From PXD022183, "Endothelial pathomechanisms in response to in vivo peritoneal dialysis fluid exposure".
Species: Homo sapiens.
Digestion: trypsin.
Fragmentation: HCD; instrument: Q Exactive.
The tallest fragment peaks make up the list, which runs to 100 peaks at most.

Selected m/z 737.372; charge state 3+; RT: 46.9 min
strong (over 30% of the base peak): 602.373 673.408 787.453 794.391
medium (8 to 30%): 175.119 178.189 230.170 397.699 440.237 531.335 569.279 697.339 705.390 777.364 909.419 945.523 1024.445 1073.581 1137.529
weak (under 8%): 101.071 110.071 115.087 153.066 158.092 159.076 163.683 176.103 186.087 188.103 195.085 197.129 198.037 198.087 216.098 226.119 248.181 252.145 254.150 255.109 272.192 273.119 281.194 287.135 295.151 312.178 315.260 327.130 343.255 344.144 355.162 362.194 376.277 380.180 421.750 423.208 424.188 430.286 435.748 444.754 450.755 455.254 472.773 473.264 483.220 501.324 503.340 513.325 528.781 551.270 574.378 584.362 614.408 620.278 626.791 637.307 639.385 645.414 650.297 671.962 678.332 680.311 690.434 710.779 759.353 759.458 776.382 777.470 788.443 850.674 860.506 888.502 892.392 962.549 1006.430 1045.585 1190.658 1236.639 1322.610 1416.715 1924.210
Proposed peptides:
- [TMT6plex]-LSTAANTGQIDDPQEQHR 99%
PTMs: a TMT 6/10/11-plex tag on the N-terminus
Molecular formula: C88[13C]4H149N28[15N]O34
Monoisotopic mass: 2209.0926 Da
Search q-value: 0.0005
From protein: Solute carrier family 41 member 3 (SLC41A3, Q96GZ6)
Protein's organism: Homo sapiens
Peak annotations:
101.071	imm Q
110.071	imm H
158.092	y1-NH3
159.076	TG internal
175.119	y1
186.087	AN internal
188.103	NT-CO internal
198.087	NT-H2O internal
216.098	NT internal
226.119	PQ internal
230.170	intact tag
255.109	NTG-H2O internal
273.119	NTG internal
287.135	ANT internal
295.151	y2-NH3
312.178	y2
315.260	a1
343.255	b1
344.144	IDD internal
355.162	PQE internal
397.699	y6++
423.208	y3-NH3
430.286	b2
440.237	y3
483.220	PQEQ internal
503.340	a3
513.325	b3-H2O
531.335	b3
551.270	y4-H2O
569.279	y4
574.378	a4
584.362	b4-H2O
602.373	b4
620.278	PQEQH internal
645.414	a5
673.408	b5
680.311	y5-NH3
697.339	y5
759.458	a6
776.382	y6-H2O
777.364	y6-NH3
787.453	b6
794.391	y6
860.506	a7
888.502	b7
892.392	y7-NH3
909.419	y7
945.523	b8
1006.430	y8-H2O
1024.445	y8
1045.585	a9
1073.581	b9
1137.529	y9
1322.610	y11
1416.715	b12